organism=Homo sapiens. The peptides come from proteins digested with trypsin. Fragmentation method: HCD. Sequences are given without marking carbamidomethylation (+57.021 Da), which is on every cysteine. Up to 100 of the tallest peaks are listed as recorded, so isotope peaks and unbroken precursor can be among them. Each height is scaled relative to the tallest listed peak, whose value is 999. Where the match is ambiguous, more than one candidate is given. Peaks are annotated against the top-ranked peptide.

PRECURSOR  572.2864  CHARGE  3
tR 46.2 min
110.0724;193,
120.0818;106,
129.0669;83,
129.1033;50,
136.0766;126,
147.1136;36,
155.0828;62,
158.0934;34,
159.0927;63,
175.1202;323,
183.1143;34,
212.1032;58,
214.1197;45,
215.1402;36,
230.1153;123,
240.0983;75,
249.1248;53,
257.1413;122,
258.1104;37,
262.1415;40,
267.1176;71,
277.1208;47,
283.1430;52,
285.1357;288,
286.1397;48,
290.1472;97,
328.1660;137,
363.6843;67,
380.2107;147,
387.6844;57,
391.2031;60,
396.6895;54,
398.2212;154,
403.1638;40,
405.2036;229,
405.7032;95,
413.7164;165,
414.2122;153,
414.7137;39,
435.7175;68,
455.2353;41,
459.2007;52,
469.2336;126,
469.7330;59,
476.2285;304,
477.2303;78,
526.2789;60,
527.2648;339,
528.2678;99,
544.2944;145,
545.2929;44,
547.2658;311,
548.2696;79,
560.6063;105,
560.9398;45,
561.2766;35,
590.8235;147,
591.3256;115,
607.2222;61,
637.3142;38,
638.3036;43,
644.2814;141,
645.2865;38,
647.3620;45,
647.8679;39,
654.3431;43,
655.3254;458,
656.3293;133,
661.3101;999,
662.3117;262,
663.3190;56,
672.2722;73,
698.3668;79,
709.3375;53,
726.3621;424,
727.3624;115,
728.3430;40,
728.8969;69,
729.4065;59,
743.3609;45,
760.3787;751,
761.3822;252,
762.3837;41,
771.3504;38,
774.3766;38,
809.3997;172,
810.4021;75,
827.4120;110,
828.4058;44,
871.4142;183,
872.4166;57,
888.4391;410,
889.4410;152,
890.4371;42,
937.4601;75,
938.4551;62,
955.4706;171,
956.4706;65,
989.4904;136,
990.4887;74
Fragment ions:
- 661.31: y5
- 760.38: y6
- 655.33: b5
- 726.36: b6
- 888.44: y7
- 527.26: b4
- 175.12: y1
- 547.27: y4
- 476.23: y3
- 285.14: b2
- 662.31: y5 isotope
- 761.38: y6 isotope
- 405.20: b7-H2O(2+)
- 110.07: immonium H
- 871.41: y7-NH3
- 809.40: b7-H2O
- 955.47: b8
- 398.22: b3
- 414.21: b7(2+)
- 889.44: y7 isotope
- 380.21: b3-H2O
- 644.28: y5-NH3
- 328.17: b5(2+)
- 989.49: y8
- 656.33: b5 isotope
- 469.23: b8-H2O(2+)
- 230.12: int(TQ)
- 257.14: a2
- 727.36: b6 isotope
- 827.41: b7
- 120.08: immonium F
- 528.27: b4 isotope
- 290.15: y2
- 405.70: b7-H2O(2+) isotope
- 548.27: y4 isotope
- 698.37: a6
- 477.23: y3 isotope
- 937.46: b8-H2O
- 810.40: b7-H2O isotope
- 990.49: y8 isotope
- 435.72: y7-H2O(2+)
- 363.68: b6(2+)
- 956.47: b8 isotope
- 159.09: immonium W
- 938.46: b8-H2O isotope
- 469.73: b8-H2O(2+) isotope
- 212.10: int(TQ-H2O)
- 872.42: y7-NH3 isotope
- 663.32: y5 2nd isotope
- 709.34: b6-NH3
- 459.20: y3-NH3
- 286.14: b2 isotope
- 214.12: int(VN)
- 638.30: b5-NH3
- 890.44: y7 2nd isotope
- 762.38: y6 2nd isotope
- 414.71: b7(2+) isotope
- 637.31: b5-H2O
- 645.29: y5-NH3 isotope
- 258.11: int(Q[Deamidated]Q)
- 158.09: y1-NH3
Peptide call: HFLQ[Deamidated]QATQVNAWDR
Reliability: high, 90%
Also possible: HFLQQ[Deamidated]ATQVNAWDR (very low, 10%)
These differ only in where the modification sits.
Calculated mass: 1713.8223 Da
Error: +8.8 ppm
Intensity explained: 80%
Backbone bonds with an ion: 12 of 13
Species: Homo sapiens